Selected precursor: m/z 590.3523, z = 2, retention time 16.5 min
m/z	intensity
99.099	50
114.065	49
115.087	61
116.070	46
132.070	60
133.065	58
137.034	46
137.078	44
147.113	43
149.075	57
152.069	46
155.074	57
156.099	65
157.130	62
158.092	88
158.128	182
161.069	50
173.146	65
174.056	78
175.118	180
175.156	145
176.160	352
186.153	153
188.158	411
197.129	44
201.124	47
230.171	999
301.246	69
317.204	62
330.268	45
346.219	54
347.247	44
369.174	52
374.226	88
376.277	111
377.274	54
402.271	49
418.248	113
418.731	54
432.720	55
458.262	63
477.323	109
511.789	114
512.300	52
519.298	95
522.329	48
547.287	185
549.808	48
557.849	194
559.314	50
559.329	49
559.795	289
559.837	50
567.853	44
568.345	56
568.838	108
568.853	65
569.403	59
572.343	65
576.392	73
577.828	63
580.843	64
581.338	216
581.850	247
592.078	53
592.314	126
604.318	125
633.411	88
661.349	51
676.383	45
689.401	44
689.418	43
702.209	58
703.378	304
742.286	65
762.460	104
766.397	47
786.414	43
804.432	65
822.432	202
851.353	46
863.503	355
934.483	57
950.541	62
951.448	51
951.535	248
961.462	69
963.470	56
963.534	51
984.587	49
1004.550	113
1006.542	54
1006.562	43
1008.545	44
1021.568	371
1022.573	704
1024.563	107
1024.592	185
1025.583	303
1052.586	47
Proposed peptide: (+229.16)-STEGVTK(+229.16), very strong, 98%
Modified residues: a TMT 6/10/11-plex tag on the N-terminus and a TMT 6/10/11-plex tag on K7 | Elemental formula: C45[13C]8H92N10[15N]2O17 | Error: -1.0 ppm | Explained intensity: 29% | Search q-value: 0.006 | Measured neutral mass: 1178.690 Da | Termini: one end was not made by the enzyme
Peaks accounted for: 230.17 = intact tag, 317.20 = b1, 376.28 = y1, 418.25 = b2, 477.32 = y2, 519.30 = a3, 547.29 = b3, 576.39 = y3, 581.34 = p-H2O++, 581.85 = p-NH3++, 604.32 = b4, 633.41 = y4, 703.38 = b5, 762.46 = y5, 786.41 = b6-H2O, 804.43 = b6, 863.50 = y6

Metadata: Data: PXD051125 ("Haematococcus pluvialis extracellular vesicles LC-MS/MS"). Digestion enzyme: trypsin.